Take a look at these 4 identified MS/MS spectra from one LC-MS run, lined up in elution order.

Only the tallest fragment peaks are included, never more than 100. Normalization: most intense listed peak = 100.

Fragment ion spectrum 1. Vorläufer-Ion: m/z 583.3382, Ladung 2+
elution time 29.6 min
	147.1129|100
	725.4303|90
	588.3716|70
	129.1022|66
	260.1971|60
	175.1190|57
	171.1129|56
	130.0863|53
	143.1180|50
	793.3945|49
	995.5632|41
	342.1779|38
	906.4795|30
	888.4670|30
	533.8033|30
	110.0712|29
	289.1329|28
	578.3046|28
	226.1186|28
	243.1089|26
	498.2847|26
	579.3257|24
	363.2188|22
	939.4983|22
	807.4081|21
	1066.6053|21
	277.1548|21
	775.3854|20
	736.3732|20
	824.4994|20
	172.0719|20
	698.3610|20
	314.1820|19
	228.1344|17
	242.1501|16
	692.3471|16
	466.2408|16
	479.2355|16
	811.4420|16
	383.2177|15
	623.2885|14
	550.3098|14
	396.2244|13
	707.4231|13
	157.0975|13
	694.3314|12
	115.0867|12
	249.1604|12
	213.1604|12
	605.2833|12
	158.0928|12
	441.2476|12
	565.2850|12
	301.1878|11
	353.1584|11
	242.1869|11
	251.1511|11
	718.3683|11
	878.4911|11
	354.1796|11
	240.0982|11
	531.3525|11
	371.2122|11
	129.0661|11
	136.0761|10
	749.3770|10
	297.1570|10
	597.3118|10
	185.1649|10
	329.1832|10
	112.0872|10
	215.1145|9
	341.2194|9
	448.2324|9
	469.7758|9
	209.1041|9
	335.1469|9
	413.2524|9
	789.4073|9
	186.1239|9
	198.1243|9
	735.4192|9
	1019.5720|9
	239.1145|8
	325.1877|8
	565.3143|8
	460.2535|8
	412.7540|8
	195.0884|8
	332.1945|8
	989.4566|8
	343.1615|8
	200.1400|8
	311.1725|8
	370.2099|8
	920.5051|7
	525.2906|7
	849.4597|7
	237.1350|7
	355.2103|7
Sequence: VAGNVHGGTILK [99%]
Formula: C51H88N16O15 | Theoretical neutral mass: 1164.6615 Da | Cleavages seen: 11 of 11 | Source protein: Cytosolic acyl coenzyme A thioester hydrolase (ACOT7, O00154) | Measured neutral mass: 1164.662 Da
Assigned peaks: 147.1129 [y1], 725.4303 [y7], 588.3716 [y6], 129.1022 [y1-H2O], 260.1971 [y2], 171.1129 [b2], 130.0863 [y1-NH3], 143.1180 [a2], 793.3945 [b9], 995.5632 [y10], 342.1779 [b4], 906.4795 [b10], 888.4670 [b10-H2O], 533.8033 [y11(2+)], 110.0712 [imm(H)], 578.3046 [b6], 243.1089 [internal AGN], 498.2847 [y10(2+)], 363.2188 [y7(2+)], 1066.6053 [y11], 775.3854 [b9-H2O], 824.4994 [y8], 172.0719 [internal GN], 314.1820 [a4], 228.1344 [b3], 692.3471 [b8], 550.3098 [a6], 707.4231 [y7-H2O], 441.2476 [b5], 353.1584 [internal HGGT], 242.1869 [y2-H2O], 531.3525 [y5], 129.0661 [internal AG], 329.1832 [internal GGTI], 469.7758 [y9(2+)], 413.2524 [a5], 1019.5720 [b11], 412.7540 [y8(2+)], 195.0884 [internal HG], 200.1400 [a3], 525.2906 [y11-NH3(2+)], 237.1350 [internal VH]

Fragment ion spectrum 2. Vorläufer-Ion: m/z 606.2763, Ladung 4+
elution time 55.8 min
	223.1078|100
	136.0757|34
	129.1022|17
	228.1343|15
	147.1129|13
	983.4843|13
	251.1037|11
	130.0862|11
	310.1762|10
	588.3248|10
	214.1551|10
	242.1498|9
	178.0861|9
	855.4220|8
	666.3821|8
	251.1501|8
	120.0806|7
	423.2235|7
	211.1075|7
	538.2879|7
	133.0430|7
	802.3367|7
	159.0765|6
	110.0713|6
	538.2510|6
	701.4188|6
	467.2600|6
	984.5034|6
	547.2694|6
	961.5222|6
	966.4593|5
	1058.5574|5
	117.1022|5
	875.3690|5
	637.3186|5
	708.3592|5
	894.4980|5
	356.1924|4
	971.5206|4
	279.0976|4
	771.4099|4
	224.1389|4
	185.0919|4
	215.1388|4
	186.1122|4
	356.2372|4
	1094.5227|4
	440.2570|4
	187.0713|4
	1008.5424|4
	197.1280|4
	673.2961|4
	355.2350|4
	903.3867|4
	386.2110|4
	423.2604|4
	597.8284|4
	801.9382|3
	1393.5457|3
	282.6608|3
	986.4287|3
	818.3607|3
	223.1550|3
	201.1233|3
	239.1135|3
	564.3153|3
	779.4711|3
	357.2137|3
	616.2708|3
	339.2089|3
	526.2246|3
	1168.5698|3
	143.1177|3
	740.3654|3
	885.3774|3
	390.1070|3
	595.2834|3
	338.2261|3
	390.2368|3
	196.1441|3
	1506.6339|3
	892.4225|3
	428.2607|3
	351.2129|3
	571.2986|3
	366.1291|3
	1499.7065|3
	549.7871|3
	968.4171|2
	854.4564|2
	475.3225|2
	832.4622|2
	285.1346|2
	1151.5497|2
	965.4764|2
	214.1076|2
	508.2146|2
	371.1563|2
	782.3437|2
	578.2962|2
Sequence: SYDATTHFETTC(cam)NDIKDIYK [99%]
Formula: C105H156N26O38S | Theoretical neutral mass: 2421.0795 Da | Cleavages seen: 13 of 19 | Source protein: Rab GDP dissociation inhibitor alpha (GDI1, P31150) | Measured neutral mass: 2421.076 Da
Assigned peaks: 223.1078 [a2], 136.0757 [imm(Y)], 129.1022 [y1-H2O], 147.1129 [y1], 251.1037 [b2], 130.0862 [y1-NH3], 310.1762 [y2], 666.3821 [y5], 120.0806 [imm(F)], 538.2879 [y4], 133.0430 [imm(C(cam))], 110.0713 [imm(H)], 894.4980 [y7], 1008.5424 [y8], 423.2604 [y3], 779.4711 [y6], 357.2137 [internal DIK], 1168.5698 [y9], 390.1070 [internal C(cam)ND], 595.2834 [y14(3+)], 390.2368 [y6(2+)], 892.4225 [y14(2+)], 366.1291 [b3], 1499.7065 [y12], 1151.5497 [y9-NH3]

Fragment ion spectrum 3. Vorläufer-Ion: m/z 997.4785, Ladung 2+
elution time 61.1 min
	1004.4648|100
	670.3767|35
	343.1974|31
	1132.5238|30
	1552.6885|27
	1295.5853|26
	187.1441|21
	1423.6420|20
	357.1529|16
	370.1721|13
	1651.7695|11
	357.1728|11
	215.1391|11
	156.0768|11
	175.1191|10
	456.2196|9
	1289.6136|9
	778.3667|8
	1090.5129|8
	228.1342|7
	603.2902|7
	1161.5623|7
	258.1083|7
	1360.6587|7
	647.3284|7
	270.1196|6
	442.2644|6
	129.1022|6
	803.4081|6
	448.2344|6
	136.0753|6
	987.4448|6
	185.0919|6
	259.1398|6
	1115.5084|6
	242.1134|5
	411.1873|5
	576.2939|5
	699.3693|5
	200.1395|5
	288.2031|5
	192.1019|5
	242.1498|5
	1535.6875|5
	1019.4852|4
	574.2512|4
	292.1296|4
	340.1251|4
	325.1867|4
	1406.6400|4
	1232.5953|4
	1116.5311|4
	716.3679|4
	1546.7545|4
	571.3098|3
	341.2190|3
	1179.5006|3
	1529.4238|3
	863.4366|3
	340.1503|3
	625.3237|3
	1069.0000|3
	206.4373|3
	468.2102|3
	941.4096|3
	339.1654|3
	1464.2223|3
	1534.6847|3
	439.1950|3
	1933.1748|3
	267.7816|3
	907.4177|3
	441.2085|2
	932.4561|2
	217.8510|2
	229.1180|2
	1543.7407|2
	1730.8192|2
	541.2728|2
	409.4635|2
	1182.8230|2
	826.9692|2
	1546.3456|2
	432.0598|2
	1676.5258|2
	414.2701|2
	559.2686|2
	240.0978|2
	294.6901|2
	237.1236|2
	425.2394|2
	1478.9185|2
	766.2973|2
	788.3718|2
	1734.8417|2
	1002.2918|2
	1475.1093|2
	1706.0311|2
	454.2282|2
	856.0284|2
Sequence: TLQVEQYQPEMAQC(cam)LR [99%]
Formula: C84H136N24O28S2 | Theoretical neutral mass: 1992.9397 Da | Cleavages seen: 14 of 15 | Source protein: Probable proton-coupled zinc antiporter SLC30A3 (SLC30A3, Q99726) | Measured neutral mass: 1992.942 Da
Assigned peaks: 1004.4648 [y8], 343.1974 [b3], 1132.5238 [y9], 1552.6885 [y12], 1295.5853 [y10], 187.1441 [a2], 1423.6420 [y11], 1651.7695 [y13], 215.1391 [b2], 175.1191 [y1], 778.3667 [y6], 228.1342 [internal QV], 258.1083 [internal EQ], 647.3284 [y5], 442.2644 [b4], 448.2344 [y3], 136.0753 [imm(Y)], 987.4448 [y8-NH3], 1115.5084 [y9-NH3], 576.2939 [y4], 699.3693 [b6], 200.1395 [internal QV-CO], 288.2031 [y2], 242.1498 [internal LQ], 1535.6875 [y12-H2O 13C], 292.1296 [internal QY], 325.1867 [b3-H2O], 571.3098 [b5], 341.2190 [internal LQV], 1534.6847 [y12-H2O], 907.4177 [y7], 229.1180 [internal VE], 414.2701 [a4], 559.2686 [y4-NH3], 240.0978 [internal EQ-H2O], 425.2394 [b4-NH3]

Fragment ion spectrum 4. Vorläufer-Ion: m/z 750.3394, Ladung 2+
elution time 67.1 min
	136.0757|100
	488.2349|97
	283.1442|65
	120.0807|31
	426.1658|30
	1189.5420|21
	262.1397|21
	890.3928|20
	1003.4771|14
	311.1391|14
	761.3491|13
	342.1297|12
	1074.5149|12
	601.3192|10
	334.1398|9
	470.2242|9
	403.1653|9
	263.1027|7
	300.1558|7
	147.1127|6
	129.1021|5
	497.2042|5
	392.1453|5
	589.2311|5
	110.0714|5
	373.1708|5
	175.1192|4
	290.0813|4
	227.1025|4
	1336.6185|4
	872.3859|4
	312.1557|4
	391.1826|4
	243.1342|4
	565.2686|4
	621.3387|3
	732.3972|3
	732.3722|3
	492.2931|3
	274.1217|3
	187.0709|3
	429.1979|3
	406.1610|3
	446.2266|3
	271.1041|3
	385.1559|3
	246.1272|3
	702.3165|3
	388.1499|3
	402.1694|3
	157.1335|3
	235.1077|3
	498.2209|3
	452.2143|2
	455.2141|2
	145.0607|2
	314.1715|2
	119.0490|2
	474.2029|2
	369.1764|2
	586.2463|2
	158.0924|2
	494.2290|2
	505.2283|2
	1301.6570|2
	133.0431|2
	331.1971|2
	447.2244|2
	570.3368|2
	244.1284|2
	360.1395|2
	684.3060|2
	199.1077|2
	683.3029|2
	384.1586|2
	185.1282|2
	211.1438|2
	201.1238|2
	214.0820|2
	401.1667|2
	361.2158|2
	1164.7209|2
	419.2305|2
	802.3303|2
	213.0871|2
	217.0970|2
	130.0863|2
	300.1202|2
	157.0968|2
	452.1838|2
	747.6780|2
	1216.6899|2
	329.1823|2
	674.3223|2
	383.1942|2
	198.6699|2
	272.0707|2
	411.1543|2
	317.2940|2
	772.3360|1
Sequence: YFDALEC(cam)LPEDK [99%]
Formula: C67H98N14O23S | Theoretical neutral mass: 1498.6650 Da | Cleavages seen: 11 of 11 | Source protein: Ubiquitin-like modifier-activating enzyme 1 (UBA1, P22314) | Measured neutral mass: 1498.664 Da
Assigned peaks: 136.0757 [imm(Y)], 488.2349 [y4], 283.1442 [a2], 120.0807 [imm(F)], 426.1658 [b3], 1189.5420 [y10], 262.1397 [y2], 890.3928 [y7], 1003.4771 [y8], 311.1391 [b2], 761.3491 [y6], 342.1297 [internal PED], 1074.5149 [y9], 601.3192 [y5], 334.1398 [internal FDA], 470.2242 [y4-H2O], 403.1653 [internal LEC(cam)], 263.1027 [internal FD], 300.1558 [internal DAL], 147.1127 [y1], 129.1021 [y1-H2O], 497.2042 [b4], 373.1708 [y3-H2O], 290.0813 [internal EC(cam)], 227.1025 [internal PE], 1336.6185 [y11], 872.3859 [y7-H2O], 391.1826 [y3], 243.1342 [internal LE], 274.1217 [internal C(cam)L], 187.0709 [internal DA], 429.1979 [internal DALE], 385.1559 [internal LEC(cam)-H2O], 246.1272 [internal C(cam)L-CO], 157.1335 [internal AL-CO], 235.1077 [internal FD-CO], 455.2141 [internal LPED], 314.1715 [internal ALE], 474.2029 [internal ALEC(cam)], 133.0431 [imm(C(cam))], 447.2244 [internal FDAL], 244.1284 [y2-H2O], 199.1077 [internal PE-CO], 185.1282 [internal AL], 211.1438 [internal LP], 130.0863 [y1-NH3], 272.0707 [internal EC(cam)-H2O]

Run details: The sample originates from Homo sapiens. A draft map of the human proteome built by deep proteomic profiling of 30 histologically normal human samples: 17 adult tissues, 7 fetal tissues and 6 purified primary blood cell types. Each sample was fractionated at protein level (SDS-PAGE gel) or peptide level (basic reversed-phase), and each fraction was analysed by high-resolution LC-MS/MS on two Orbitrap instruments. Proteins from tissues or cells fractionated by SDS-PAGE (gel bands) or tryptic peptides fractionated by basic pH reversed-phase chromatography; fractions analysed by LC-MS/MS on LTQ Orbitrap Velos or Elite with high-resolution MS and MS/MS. Experimental condition: clinical group: histologically normal; time: adult; material: frontal cortex; extract: basic reversed-phase peptide fractionation; method: basic reversed-phase fractionation, LTQ Orbitrap Elite; fraction: 06. Fragmentation method: HCD.